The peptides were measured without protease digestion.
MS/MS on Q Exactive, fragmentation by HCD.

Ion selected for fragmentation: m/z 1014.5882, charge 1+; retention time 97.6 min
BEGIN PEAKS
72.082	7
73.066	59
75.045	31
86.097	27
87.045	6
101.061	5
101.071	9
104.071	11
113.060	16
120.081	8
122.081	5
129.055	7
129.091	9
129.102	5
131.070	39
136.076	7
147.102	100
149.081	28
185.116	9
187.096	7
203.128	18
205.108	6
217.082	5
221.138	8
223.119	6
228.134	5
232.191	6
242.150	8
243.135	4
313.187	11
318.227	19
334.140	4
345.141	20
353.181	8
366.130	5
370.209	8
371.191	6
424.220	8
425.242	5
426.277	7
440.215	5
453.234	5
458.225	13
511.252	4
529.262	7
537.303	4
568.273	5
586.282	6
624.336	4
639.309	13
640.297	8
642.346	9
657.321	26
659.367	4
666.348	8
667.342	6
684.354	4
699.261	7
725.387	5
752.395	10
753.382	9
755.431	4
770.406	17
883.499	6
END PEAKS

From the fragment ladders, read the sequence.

For the precursor at m/z 1014.5882 in charge state 1+, the neutral mass is 1013.581 Da.

b ions, from the N-terminus, starting at a proton (1.007):
b2 217.082: +216.075 = perhaps C + L/I, or D + T, or E + S (order unknown)
b3 345.141: +128.059 = Q
b4 458.225: +113.084 = L/I
b5 586.282: +128.057 = Q
b6 657.321: +71.039 = A
b7 770.406: +113.085 = L/I
From the last b ion up to MH+ less water: 226.17 = a mass that would fit L/I + L/I

The steps fix [216.075 Da]QLQAL[226.17 Da], where a mass stands for residues that they leave open. Leu and Ile weigh the same, so both are written L.

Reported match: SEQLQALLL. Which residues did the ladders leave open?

SE accounts for the 216.075 gap (calc. 216.075).
LL accounts for the 226.17 gap (calc. 226.168).
The peptide's calculated mass is 1013.576 Da.

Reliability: 99%
Fragment assignments:
imm L/I: 86.097
imm Q: 101.071
b2: 217.082
internal LQA: 313.187
b3: 345.141
internal EQL-H2O: 353.181
internal QLQ: 370.209
internal EQL: 371.191
b4-H2O: 440.215
b4: 458.225
b5-H2O: 568.273
b5: 586.282
b6-H2O: 639.309
b6-NH3: 640.297
b6: 657.321
b7-H2O: 752.395
b7-NH3: 753.382
b7: 770.406